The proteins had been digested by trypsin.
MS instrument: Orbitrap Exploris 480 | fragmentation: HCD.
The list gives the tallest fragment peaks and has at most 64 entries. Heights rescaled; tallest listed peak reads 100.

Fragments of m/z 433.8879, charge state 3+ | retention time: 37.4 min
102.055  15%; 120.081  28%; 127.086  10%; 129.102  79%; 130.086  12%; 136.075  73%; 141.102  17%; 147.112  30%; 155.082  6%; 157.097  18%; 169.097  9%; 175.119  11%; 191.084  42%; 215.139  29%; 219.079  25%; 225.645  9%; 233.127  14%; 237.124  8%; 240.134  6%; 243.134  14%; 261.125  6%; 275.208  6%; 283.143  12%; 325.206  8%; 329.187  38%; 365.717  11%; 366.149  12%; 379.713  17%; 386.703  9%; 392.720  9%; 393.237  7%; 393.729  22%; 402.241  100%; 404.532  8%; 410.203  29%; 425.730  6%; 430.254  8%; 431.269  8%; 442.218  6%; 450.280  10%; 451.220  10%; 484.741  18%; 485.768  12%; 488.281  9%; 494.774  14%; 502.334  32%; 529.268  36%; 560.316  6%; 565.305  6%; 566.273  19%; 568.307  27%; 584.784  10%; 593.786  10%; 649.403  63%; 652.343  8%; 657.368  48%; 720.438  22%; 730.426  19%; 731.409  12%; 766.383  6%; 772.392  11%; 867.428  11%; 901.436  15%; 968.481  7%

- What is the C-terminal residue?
  Arginine, written R.

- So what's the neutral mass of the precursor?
  Result 1298.642 Da; calc: (m/z − 1.00728) × 3.

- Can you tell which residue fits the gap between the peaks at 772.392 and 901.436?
  Measured gap 129.044 versus residue mass 129.043: a match to glutamate (E).

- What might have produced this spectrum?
  LEGVEDPEQKR (99%)

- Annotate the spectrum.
  y5 = 657.37, y5^2+ = 329.19, y9^2+ = 529.27, a2 = 215.14, y7 = 901.44, imm(E) = 102.06, b2 = 243.13, y6 = 772.39, y1 = 175.12, y10^2+ = 593.79, y10-H2O^2+ = 584.78, y7^2+ = 451.22, y6^2+ = 386.70, y3 = 431.27, y7-H2O^2+ = 442.22, y4 = 560.32
Looks chimeric with: APYTTNSDFRK (3+, m/z 433.88): y1 = 147.11, b2 = 169.10, y3 = 450.28, y4 = 565.31, y5 = 652.34, y6 = 766.38, y7 = 867.43, y8 = 968.48